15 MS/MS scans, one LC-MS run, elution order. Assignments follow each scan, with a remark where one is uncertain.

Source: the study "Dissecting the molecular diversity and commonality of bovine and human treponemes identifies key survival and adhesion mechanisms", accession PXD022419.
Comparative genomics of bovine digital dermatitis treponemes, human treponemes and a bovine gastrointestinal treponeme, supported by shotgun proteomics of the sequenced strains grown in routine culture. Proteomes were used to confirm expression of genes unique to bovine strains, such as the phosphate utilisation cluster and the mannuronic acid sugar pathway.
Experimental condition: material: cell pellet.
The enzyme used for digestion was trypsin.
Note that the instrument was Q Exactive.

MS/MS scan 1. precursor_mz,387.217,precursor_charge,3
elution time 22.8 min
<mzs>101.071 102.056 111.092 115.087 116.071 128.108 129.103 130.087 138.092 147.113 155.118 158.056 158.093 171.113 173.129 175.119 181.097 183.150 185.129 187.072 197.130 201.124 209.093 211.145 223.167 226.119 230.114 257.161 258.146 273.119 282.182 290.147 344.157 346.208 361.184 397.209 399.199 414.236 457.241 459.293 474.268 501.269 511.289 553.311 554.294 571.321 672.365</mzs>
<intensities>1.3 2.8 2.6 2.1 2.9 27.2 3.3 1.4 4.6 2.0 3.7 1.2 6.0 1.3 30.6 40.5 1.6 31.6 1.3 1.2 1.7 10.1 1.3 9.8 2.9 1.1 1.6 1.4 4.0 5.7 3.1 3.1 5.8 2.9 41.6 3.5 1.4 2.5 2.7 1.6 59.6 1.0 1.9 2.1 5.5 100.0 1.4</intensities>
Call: DKVSAAEIAQK
Estimated confidence: 90%
Other candidates: n/a
Calculated monoisotopic mass: 1158.6245 Da | Intensity explained: 7% | Precursor neutral mass: 1158.629 Da
Interpreted peaks:
- 101.071: imm(Q)
- 102.056: imm(E)
- 129.103: y1-H2O
- 130.087: y1-NH3
- 138.092: y2++
- 147.113: y1
- 226.119: b2-H2O
- 257.161: y2-H2O
- 258.146: y2-NH3
- 346.208: y3
- 459.293: y4
- 501.269: b5
- 554.294: b6-H2O
Further peaks fit a co-eluting peptide: VTPLADR [z=2] - y1 175.119, b2 201.124, y2 290.147, y3 361.184, y4 474.268, y5 571.321, y6 672.365

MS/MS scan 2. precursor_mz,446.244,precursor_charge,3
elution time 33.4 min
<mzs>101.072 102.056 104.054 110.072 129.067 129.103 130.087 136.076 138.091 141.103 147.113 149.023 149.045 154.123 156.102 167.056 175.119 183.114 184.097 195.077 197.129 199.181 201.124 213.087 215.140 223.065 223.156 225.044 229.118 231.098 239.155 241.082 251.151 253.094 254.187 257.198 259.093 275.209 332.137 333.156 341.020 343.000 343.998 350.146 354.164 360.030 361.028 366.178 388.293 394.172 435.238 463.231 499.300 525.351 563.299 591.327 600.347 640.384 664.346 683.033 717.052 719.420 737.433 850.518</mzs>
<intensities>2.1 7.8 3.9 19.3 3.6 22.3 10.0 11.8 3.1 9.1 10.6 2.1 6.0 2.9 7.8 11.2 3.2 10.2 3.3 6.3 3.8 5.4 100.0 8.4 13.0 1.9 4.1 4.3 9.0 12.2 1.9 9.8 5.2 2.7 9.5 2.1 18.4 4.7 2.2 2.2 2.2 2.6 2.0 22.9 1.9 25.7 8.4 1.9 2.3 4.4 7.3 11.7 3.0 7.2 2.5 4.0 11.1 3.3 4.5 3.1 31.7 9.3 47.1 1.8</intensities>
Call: DLEEIPDHIKK
Estimated confidence: 99%
Other candidates: n/a
Calculated monoisotopic mass: 1335.7034 Da | Intensity explained: 50% | Protein match: Lon protease (lon, A0A0B7GSF2) | Precursor neutral mass: 1335.710 Da
Interpreted peaks:
- 102.056: imm(E)
- 110.072: imm(H)
- 129.103: y1-H2O
- 130.087: y1-NH3
- 147.113: y1
- 201.124: a2
- 229.118: b2
- 257.198: y2-H2O
- 275.209: y2
- 350.146: internal PDH
- 366.178: internal DHI
- 388.293: y3
- 463.231: internal IPDH
- 525.351: y4
- 591.327: internal PDHIK
- 640.384: y5
- 719.420: y6-H2O
- 737.433: y6
- 850.518: y7

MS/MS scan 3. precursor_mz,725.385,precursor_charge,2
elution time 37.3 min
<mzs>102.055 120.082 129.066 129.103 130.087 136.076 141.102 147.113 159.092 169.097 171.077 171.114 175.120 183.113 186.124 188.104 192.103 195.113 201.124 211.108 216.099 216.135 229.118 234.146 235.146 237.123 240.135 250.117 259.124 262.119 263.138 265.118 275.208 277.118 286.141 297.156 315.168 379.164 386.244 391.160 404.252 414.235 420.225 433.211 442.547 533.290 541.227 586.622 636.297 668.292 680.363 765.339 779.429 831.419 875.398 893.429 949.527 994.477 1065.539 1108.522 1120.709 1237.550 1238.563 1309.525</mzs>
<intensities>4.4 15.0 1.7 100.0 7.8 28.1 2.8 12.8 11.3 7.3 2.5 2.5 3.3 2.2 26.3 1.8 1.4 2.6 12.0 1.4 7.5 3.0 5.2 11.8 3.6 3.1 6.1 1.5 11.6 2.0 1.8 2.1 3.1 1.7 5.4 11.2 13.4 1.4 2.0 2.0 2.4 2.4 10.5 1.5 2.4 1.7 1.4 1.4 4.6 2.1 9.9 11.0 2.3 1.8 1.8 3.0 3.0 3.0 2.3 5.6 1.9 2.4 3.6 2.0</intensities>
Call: IGNTDGLVFEEKK
Estimated confidence: 90%
Other candidates: n/a
Calculated monoisotopic mass: 1448.7511 Da | Intensity explained: 39% | Precursor neutral mass: 1448.755 Da
Interpreted peaks:
- 102.055: imm(E)
- 120.082: imm(F)
- 129.103: y1-H2O
- 130.087: y1-NH3
- 147.113: y1
- 171.114: b2
- 275.208: y2
- 386.244: y3-H2O
- 404.252: y3
- 533.290: y4
- 541.227: b6-NH3
- 680.363: y5
- 779.429: y6
- 949.527: y8
Further peaks fit a co-eluting peptide: GKEVYTNFENTKETDWSK [z=3] - b2 186.124, y2 234.146, b3 315.168, b4 414.235, y3 420.225, y5 636.297, y6 765.339, y9 1108.522

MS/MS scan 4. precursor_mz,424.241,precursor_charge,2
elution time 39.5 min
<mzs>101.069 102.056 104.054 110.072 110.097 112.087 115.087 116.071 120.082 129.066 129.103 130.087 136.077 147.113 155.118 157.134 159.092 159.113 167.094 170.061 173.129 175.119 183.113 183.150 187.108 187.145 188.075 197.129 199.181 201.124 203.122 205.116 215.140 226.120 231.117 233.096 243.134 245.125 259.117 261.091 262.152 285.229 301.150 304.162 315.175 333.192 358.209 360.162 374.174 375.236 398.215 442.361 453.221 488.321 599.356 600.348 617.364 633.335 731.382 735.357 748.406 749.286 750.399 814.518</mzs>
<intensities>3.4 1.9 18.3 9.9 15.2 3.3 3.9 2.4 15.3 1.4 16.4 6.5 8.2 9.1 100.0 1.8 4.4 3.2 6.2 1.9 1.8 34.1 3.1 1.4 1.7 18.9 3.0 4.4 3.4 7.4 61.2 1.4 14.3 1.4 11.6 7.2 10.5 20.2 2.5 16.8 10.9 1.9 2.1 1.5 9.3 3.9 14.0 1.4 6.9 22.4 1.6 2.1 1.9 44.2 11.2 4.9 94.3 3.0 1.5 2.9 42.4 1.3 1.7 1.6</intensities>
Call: VMEILSR
Estimated confidence: 98%
Other candidates: n/a
Calculated monoisotopic mass: 846.4633 Da | Intensity explained: 62% | Precursor neutral mass: 846.467 Da
Interpreted peaks:
- 102.056: imm(E)
- 104.054: imm(M)
- 112.087: imm(R-NH3)
- 173.129: internal LS-CO
- 175.119: y1
- 183.113: internal LS-H2O
- 201.124: internal LS
- 203.122: a2
- 215.140: internal EI-CO
- 231.117: b2
- 233.096: internal ME-CO
- 243.134: internal EI
- 245.125: y2-NH3
- 261.091: internal ME
- 262.152: y2
- 358.209: y3-NH3
- 360.162: b3
- 374.174: internal MEI
- 375.236: y3
- 488.321: y4
- 599.356: y5-H2O
- 617.364: y5
- 731.382: y6-NH3
- 748.406: y6

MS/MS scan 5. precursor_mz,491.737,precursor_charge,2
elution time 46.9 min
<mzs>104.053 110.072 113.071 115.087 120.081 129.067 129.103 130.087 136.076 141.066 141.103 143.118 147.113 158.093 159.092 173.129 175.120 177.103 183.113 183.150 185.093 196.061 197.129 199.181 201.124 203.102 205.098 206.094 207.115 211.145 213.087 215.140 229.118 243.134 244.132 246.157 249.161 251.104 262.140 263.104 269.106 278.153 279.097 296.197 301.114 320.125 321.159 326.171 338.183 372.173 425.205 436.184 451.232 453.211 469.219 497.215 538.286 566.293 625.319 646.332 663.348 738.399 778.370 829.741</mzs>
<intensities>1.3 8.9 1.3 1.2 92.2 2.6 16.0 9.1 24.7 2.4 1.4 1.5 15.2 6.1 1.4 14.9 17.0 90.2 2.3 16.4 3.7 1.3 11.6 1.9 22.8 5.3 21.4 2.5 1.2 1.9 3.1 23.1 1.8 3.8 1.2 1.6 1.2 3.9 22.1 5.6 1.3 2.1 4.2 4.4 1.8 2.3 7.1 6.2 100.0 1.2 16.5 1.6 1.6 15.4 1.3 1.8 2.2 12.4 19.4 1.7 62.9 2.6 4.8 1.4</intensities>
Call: GFDPIDYR
Estimated confidence: 99%
Other candidates: n/a
Calculated monoisotopic mass: 981.4556 Da | Intensity explained: 71% | Protein match: Cysteine--tRNA ligase (cysS, A0A0B7GS82) | Precursor neutral mass: 981.459 Da
Interpreted peaks:
- 120.081: imm(F)
- 136.076: imm(Y)
- 158.093: y1-NH3
- 175.120: y1
- 177.103: a2
- 183.150: internal PI-CO
- 185.093: internal DP-CO
- 201.124: internal ID-CO
- 205.098: b2
- 211.145: internal PI
- 213.087: internal DP
- 229.118: internal ID
- 251.104: internal DY-CO
- 263.104: internal FD
- 279.097: internal DY
- 320.125: b3
- 321.159: y2-NH3
- 326.171: internal DPI
- 338.183: y2
- 436.184: y3-NH3
- 453.211: y3
- 566.293: y4
- 663.348: y5
- 778.370: y6

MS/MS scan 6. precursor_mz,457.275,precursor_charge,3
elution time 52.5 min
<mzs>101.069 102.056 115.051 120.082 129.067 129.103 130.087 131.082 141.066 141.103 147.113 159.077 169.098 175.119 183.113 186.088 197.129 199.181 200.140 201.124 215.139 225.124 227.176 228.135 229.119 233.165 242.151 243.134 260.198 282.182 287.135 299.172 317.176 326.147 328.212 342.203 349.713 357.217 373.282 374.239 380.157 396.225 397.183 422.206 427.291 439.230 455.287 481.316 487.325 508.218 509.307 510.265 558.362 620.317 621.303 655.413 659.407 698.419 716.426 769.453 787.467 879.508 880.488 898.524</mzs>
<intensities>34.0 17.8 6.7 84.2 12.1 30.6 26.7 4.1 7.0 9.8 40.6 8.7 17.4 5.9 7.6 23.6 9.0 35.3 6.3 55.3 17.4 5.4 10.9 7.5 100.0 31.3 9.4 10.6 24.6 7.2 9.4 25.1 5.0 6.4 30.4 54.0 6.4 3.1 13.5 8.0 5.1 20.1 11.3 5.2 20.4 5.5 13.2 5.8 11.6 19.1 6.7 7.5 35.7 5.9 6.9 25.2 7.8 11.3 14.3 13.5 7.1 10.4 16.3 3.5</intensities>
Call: VELIQAGTGQLLK
Estimated confidence: 99%
Other candidates: n/a
Calculated monoisotopic mass: 1368.7977 Da | Intensity explained: 47% | Protein match: ABC transporter, solute-binding protein (FUT82_08720, A0A0B7GSH4) | Precursor neutral mass: 1368.803 Da
Interpreted peaks:
- 102.056: imm(E)
- 129.103: y1-H2O
- 130.087: y1-NH3
- 147.113: y1
- 201.124: a2
- 229.119: b2
- 260.198: y2
- 287.135: internal TGQ
- 299.172: internal GQL
- 342.203: b3
- 349.713: y7-H2O++
- 373.282: y3
- 427.291: a4
- 455.287: b4
- 558.362: y5
- 659.407: y6
- 698.419: y7-H2O
- 716.426: y7
- 769.453: y8-H2O
- 787.467: y8

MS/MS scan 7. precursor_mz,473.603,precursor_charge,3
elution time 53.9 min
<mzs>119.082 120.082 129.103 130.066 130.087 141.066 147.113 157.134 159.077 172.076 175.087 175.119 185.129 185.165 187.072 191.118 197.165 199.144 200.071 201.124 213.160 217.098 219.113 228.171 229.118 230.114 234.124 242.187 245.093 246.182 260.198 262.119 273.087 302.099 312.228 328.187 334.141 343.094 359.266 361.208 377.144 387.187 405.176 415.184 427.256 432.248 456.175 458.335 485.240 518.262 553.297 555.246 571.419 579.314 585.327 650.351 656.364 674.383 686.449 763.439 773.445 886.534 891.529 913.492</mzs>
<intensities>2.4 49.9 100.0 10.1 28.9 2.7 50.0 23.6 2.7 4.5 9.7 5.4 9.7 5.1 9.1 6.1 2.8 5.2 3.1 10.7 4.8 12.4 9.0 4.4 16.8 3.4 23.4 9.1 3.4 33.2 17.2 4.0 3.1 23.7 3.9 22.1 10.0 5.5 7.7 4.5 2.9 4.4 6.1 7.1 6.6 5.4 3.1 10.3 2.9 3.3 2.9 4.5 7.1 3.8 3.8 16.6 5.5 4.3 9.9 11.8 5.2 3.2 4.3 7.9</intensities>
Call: LADDLKIAFADVK
Estimated confidence: 99%
Other candidates: n/a
Calculated monoisotopic mass: 1417.7817 Da | Intensity explained: 57% | Protein match: Pyruvate, phosphate dikinase (ppdK, A0A0B7GVS2) | Precursor neutral mass: 1417.787 Da
Interpreted peaks:
- 120.082: imm(F)
- 129.103: y1-H2O
- 130.087: y1-NH3
- 147.113: y1
- 157.134: a2
- 185.129: b2
- 228.171: y2-H2O
- 246.182: y2
- 302.099: internal ADD
- 334.141: internal FAD
- 361.208: y3
- 387.187: a4
- 405.176: internal AFAD
- 415.184: b4
- 432.248: y4
- 579.314: y5
- 650.351: y6
- 656.364: b6
- 763.439: y7
- 891.529: y8

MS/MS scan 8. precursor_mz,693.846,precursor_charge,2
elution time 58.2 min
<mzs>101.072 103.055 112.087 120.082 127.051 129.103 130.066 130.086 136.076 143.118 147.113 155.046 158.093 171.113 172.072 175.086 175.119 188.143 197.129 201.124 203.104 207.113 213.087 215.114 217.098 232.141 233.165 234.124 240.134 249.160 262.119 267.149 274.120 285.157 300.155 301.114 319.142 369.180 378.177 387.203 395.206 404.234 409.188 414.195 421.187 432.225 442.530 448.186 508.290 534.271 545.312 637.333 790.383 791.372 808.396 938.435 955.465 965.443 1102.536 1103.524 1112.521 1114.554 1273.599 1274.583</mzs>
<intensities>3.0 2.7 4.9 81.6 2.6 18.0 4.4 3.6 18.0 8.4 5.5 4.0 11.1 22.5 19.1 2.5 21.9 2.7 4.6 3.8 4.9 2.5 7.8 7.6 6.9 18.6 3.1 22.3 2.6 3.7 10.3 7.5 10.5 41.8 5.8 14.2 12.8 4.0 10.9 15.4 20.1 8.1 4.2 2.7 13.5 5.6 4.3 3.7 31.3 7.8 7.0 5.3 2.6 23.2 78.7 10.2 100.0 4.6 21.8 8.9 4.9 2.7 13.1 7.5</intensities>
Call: LGNFFNGELYGR
Estimated confidence: 99%
Other candidates: n/a
Calculated monoisotopic mass: 1385.6728 Da | Intensity explained: 78% | Precursor neutral mass: 1385.677 Da
Interpreted peaks:
- 112.087: imm(R-NH3)
- 120.082: imm(F)
- 136.076: imm(Y)
- 143.118: a2
- 158.093: y1-NH3
- 171.113: b2
- 172.072: internal GN
- 175.119: y1
- 215.114: y2-NH3
- 232.141: y2
- 234.124: internal NF-CO
- 262.119: internal NF
- 267.149: b3-H2O
- 285.157: b3
- 300.155: internal GEL
- 301.114: internal NGE
- 319.142: internal GNF
- 378.177: y3-NH3
- 395.206: y3
- 409.188: internal NFF
- 432.225: b4
- 448.186: internal FNGE
- 508.290: y4
- 637.333: y5
- 790.383: y7-H2O
- 791.372: y7-NH3
- 808.396: y7
- 938.435: y8-NH3
- 955.465: y8
- 1102.536: y9
- 1273.599: y11

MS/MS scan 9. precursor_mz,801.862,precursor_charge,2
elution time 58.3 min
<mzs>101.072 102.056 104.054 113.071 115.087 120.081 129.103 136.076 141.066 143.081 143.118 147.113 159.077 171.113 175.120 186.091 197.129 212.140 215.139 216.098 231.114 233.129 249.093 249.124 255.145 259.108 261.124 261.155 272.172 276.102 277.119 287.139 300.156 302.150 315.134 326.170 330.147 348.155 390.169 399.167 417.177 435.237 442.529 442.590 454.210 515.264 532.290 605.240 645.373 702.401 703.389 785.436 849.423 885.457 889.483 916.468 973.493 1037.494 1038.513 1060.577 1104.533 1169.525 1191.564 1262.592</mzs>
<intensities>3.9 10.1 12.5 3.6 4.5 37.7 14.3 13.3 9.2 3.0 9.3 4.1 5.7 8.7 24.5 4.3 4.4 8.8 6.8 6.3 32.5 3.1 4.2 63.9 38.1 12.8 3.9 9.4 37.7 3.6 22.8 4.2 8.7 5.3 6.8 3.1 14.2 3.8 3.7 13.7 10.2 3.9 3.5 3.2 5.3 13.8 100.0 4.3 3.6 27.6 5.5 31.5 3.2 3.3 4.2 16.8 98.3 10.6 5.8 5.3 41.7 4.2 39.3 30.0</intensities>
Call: EFASMGMM[Oxidation]GLPYPR
Estimated confidence: 85%
Other candidates: EFASMGM[Oxidation]MGLPYPR [15%]
The site of the modification is ambiguous.
Calculated monoisotopic mass: 1601.7040 Da | Intensity explained: 77% | Protein match: Cyclohex-1-ene-1-carbonyl-CoA dehydrogenase (FUT82_13575, A0A0B7GZ80) | Precursor neutral mass: 1601.709 Da
Interpreted peaks (top candidate):
- 102.056: a1
- 104.054: imm(M)
- 120.081: imm(F)
- 136.076: imm(Y)
- 141.066: internal AS-H2O
- 143.118: internal GL-CO
- 159.077: internal AS
- 171.113: internal GL
- 175.120: y1
- 233.129: internal PY-CO
- 249.124: a2
- 255.145: y2-NH3
- 259.108: b2-H2O
- 261.124: internal PY
- 272.172: y2
- 276.102: internal SMG
- 277.119: b2
- 330.147: b3-H2O
- 348.155: b3
- 417.177: b4-H2O
- 435.237: y3
- 515.264: y4-NH3
- 532.290: y4
- 605.240: b6-H2O
- 645.373: y5
- 702.401: y6
- 785.436: y7-CH4SO
- 849.423: y7
- 916.468: y8-CH4SO
- 973.493: y9-CH4SO
- 1037.494: y9
- 1104.533: y10-CH4SO
- 1191.564: y11-CH4SO

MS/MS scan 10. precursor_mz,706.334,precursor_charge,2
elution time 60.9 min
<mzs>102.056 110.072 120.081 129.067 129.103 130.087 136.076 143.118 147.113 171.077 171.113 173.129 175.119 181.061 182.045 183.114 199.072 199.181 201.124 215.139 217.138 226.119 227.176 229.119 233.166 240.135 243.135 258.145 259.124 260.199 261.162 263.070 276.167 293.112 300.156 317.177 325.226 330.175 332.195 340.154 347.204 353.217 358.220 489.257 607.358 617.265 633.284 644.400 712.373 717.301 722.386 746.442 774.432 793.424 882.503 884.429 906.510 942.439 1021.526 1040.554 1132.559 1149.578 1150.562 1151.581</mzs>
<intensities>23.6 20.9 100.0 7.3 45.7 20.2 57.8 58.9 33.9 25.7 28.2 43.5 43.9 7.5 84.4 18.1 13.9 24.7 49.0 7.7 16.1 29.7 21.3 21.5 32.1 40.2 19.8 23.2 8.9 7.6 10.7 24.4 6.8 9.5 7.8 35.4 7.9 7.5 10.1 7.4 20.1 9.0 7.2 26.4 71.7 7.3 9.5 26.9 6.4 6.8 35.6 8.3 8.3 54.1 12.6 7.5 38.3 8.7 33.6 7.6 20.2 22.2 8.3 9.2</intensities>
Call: DM[Oxidation]QDLADFIATR
Estimated confidence: 99%
Other candidates: n/a
Calculated monoisotopic mass: 1410.6449 Da | Intensity explained: 32% | Protein match: Manganese transporter (troA, A0A0B7GTA8) | Precursor neutral mass: 1410.653 Da
Interpreted peaks:
- 120.081: imm(F)
- 175.119: y1
- 199.072: b2-CH4SO
- 263.070: b2
- 276.167: y2
- 300.156: internal DLA
- 330.175: y3-NH3
- 332.195: internal FIA
- 347.204: y3
- 607.358: y5
- 722.386: y6
- 793.424: y7
- 906.510: y8
- 1021.526: y9
- 1132.559: y10-NH3

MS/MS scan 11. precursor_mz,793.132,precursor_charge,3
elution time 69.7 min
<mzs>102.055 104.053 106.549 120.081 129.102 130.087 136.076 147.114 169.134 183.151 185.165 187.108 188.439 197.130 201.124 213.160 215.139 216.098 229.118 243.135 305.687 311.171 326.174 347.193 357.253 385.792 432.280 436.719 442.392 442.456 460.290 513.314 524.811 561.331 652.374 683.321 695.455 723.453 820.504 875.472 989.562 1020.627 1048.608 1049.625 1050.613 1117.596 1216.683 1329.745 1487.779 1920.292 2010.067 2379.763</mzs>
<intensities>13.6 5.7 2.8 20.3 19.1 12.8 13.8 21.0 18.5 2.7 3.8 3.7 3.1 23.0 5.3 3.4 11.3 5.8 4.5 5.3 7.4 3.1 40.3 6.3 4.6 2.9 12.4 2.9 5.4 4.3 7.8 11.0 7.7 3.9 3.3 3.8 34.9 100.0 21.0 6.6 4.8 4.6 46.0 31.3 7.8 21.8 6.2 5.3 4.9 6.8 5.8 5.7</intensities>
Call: RVVASPLPVEIVELNTVESVVK
Estimated confidence: 99%
Other candidates: n/a
Calculated monoisotopic mass: 2376.3628 Da | Intensity explained: 79% | Protein match: Carbamate kinase (yqeA, A0A0B7GV03) | Precursor neutral mass: 2376.374 Da
Interpreted peaks:
- 102.055: imm(E)
- 120.081: b2-NH3++
- 129.102: y1-H2O
- 130.087: y1-NH3
- 147.114: y1
- 169.134: internal PV-CO
- 185.165: internal IV-CO
- 187.108: internal SV
- 197.130: internal PV
- 201.124: internal TV
- 213.160: internal IV
- 215.139: internal EI-CO
- 216.098: internal NT
- 229.118: internal VE
- 243.135: internal EI
- 305.687: b6++
- 326.174: internal PVE
- 432.280: y4
- 460.290: b9++
- 513.314: b5
- 524.811: b10++
- 561.331: y5
- 695.455: a7
- 723.453: b7
- 820.504: b8
- 875.472: y8
- 1048.608: b10
- 1117.596: y10
- 1216.683: y11
- 1329.745: y12

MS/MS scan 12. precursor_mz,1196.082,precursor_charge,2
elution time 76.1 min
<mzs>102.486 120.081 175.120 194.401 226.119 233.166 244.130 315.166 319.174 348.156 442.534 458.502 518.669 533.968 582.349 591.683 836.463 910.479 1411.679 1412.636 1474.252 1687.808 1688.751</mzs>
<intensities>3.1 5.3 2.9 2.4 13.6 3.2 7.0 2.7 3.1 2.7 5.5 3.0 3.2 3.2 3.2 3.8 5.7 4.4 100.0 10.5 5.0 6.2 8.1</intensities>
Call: GSVIFAEFEPGNC[Carbamidomethyl]FYLIQSGR
Estimated confidence: 90%
Other candidates: n/a
Calculated monoisotopic mass: 2390.1365 Da | Intensity explained: 70% | Protein match: Crp/Fnr family transcriptional regulator (FUT82_12825, A0A0B7H1V2) | Precursor neutral mass: 2390.149 Da
Interpreted peaks:
- 120.081: imm(F)
- 175.120: y1
- 226.119: b3-H2O
- 244.130: b3
- 319.174: y3
- 348.156: internal FAE
- 836.463: y7
- 1411.679: y12
- 1687.808: y14

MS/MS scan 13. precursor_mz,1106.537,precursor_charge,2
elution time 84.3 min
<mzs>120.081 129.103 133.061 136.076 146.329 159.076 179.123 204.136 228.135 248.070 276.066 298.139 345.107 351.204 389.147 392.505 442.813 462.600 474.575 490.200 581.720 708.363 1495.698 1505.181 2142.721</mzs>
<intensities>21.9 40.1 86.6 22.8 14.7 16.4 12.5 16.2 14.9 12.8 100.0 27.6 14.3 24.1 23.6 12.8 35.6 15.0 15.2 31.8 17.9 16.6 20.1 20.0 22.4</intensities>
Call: DC[Carbamidomethyl]ITNIGGFLALNDDELFGK
Estimated confidence: 90%
Other candidates: n/a
Calculated monoisotopic mass: 2211.0518 Da | Intensity explained: 48% | Protein match: Tyrosine phenol-lyase (tpl, A0A0B7GY79) | Precursor neutral mass: 2211.059 Da
Interpreted peaks:
- 120.081: imm(F)
- 129.103: y1-H2O
- 204.136: y2
- 228.135: internal IGG
- 248.070: a2
- 276.066: b2
- 345.107: internal NDD
- 351.204: y3
- 389.147: b3
- 490.200: b4
- 708.363: y6

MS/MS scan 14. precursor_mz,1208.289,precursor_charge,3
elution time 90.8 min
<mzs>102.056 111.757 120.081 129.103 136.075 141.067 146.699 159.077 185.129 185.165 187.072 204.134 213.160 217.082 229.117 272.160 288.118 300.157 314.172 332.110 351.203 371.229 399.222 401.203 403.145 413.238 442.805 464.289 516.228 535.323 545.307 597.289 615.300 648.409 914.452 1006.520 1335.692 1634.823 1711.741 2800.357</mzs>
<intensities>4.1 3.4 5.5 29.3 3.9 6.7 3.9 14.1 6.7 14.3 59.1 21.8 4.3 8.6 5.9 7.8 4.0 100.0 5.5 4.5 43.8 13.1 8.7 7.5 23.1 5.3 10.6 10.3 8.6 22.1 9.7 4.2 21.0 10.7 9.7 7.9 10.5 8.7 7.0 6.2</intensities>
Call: GELVDTDALVEALESGKVYGAGIDTLDNEIAIFGK
Estimated confidence: 90%
Other candidates: n/a
Calculated monoisotopic mass: 3621.8302 Da | Intensity explained: 88% | Protein match: 4-phosphoerythronate dehydrogenase (pdxB, A0A0B7GX89) | Precursor neutral mass: 3621.845 Da
Interpreted peaks:
- 102.056: imm(E)
- 120.081: imm(F)
- 129.103: y1-H2O
- 136.075: imm(Y)
- 159.077: a2
- 185.129: internal AL
- 185.165: internal LV-CO
- 187.072: b2
- 204.134: y2
- 213.160: internal LV
- 217.082: internal DT
- 229.117: internal VE
- 272.160: a3
- 288.118: internal TDA
- 300.157: b3
- 314.172: internal EAL
- 332.110: internal DTD
- 351.203: y3
- 371.229: a4
- 399.222: b4
- 401.203: internal TDAL
- 403.145: internal DTDA
- 413.238: internal ALVE
- 464.289: y4
- 535.323: y5
- 597.289: b6-H2O
- 615.300: b6
- 648.409: y6
- 914.452: b9
- 1006.520: y9
- 1335.692: y12

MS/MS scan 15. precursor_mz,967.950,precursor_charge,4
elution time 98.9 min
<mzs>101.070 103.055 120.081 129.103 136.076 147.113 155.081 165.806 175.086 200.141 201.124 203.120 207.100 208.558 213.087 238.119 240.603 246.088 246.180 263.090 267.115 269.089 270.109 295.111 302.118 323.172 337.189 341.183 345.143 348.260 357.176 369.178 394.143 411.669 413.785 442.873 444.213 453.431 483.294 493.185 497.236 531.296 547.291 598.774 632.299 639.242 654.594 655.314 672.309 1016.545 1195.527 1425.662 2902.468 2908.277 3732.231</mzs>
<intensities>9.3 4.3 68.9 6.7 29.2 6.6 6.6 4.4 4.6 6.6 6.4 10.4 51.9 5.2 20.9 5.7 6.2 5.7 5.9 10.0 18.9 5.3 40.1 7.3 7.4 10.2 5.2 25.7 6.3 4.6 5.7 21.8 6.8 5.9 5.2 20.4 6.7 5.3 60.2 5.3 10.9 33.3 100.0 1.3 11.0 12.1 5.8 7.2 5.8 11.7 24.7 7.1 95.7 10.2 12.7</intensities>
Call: MYTNELSENLIDFMMMVPDGVQYMNLEIPGM[Oxidation]VK
Estimated confidence: 55%
Other candidates: n/a
Precursor neutral mass: 3867.771 Da
Interpreted peaks:
- 101.070: imm(Q)
- 120.081: imm(F)
- 129.103: y1-H2O
- 136.076: imm(Y)
- 147.113: y1
- 246.180: y2
- 267.115: a2
- 270.109: internal PDG
- 295.111: b2
- 302.118: internal PGM[Oxidation]
- 345.143: internal TNE
- 357.176: internal NEL
- 369.178: internal VPDG
- 394.143: internal DFM
- 483.294: y5-CH4SO
- 497.236: internal PDGVQ
- 547.291: y5
- 639.242: b5
- 1016.545: y9
- 1195.527: b10